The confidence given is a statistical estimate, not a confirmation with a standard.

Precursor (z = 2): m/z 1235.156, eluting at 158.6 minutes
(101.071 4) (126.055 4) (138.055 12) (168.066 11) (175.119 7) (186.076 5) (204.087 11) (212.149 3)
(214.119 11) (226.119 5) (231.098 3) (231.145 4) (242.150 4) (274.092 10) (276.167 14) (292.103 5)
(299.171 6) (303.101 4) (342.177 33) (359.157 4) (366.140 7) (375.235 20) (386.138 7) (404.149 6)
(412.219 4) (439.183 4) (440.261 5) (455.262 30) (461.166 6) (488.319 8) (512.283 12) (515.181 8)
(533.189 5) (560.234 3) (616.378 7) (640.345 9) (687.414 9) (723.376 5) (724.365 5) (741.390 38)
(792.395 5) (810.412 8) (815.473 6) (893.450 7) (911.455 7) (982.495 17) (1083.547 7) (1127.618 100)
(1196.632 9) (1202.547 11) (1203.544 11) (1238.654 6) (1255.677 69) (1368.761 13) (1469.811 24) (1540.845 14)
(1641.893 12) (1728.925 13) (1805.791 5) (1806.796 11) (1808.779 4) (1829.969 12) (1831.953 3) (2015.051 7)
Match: [+43.0058]-GLQLGQTSTATIQPSQQAQIVTR, very high, 99%
PTMs: carbamylation on the N-terminus; Monoisotopic mass: 2468.2983 Da; Intensity explained: 75%; Cleavages seen: 19 of 22; Species: Homo sapiens; Order taken from the database: G1-L2, P14-Q16
Peaks accounted for:
1127.618,y(10)
1255.677,y(11)
741.390,b(7)
342.177,b(3)
455.262,b(4)
1469.811,y(13)
375.235,y(3)
982.495,b(10)-H2O
276.167,y(2)
1540.845,y(14)
1368.761,y(12)
1728.925,y(16)
512.283,b(5)
1641.893,y(15)
1829.969,y(17)
214.119,b(2)
640.345,b(6)
1196.632,b(12)-H2O
687.414,y(6)
810.412,b(8)-H2O
488.319,y(4)
1083.547,b(11)-H2O
2015.051,y(19)
616.378,y(5)
175.119,y(1)
911.455,b(9)-H2O
1238.654,y(11)-NH3
299.171,internal QLG
815.473,y(7)
226.119,internal QP
723.376,b(7)-H2O
724.365,b(7)-NH3
242.150,internal LQ
101.071,imm. Q

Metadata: Sample source (organism): Homo sapiens. Sample details: material: cells; strain: 143B.TK- and its rho0 derivative (mixed); method: SILAC labelling, Q Exactive; silac mix: rho0 cells versus parental 143B.TK- cells. Cleaved with trypsin. Peptides were fragmented with HCD.